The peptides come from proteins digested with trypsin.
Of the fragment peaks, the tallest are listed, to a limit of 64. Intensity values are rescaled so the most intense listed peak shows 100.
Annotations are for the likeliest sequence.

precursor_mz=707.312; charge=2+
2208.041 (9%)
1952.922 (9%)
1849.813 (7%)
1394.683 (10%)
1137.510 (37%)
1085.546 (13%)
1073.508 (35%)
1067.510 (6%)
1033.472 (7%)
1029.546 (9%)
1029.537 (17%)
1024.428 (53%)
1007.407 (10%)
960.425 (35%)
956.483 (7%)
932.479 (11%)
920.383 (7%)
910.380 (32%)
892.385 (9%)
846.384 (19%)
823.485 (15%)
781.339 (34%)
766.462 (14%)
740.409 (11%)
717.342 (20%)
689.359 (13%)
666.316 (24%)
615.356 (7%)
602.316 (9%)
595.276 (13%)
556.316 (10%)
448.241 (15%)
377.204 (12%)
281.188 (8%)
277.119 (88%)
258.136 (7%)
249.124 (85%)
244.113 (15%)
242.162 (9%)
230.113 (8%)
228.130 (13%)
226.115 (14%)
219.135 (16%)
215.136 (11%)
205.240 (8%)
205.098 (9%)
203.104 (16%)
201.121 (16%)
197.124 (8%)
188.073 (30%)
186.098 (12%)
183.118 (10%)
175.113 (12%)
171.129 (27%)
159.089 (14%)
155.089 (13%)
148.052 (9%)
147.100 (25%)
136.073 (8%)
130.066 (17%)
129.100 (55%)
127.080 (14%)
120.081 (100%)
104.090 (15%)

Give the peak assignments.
{"377.204": "y3 +TEK", "448.241": "y4 +A", "595.276": "y5 +M(ox)", "666.316": "y6 +A", "781.339": "y7 +D", "910.380": "y8 +E", "1024.428": "y9 +N", "1137.510": "y10 +L", "277.119": "b2 +FE", "602.316": "y6-CH4SO", "717.342": "y7-CH4SO", "846.384": "y8-CH4SO", "960.425": "y9-CH4SO", "1007.407": "y9-NH3", "1073.508": "y10-CH4SO", "249.124": "a2", "120.081": "imm. F"}

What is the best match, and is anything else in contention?
FELNEDAM(ox)ATEK [confident]

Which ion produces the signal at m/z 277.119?
m/z 277.119 is assigned as b2, that is, the first 2 residues (FE), charge 1+.

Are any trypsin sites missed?
None were missed.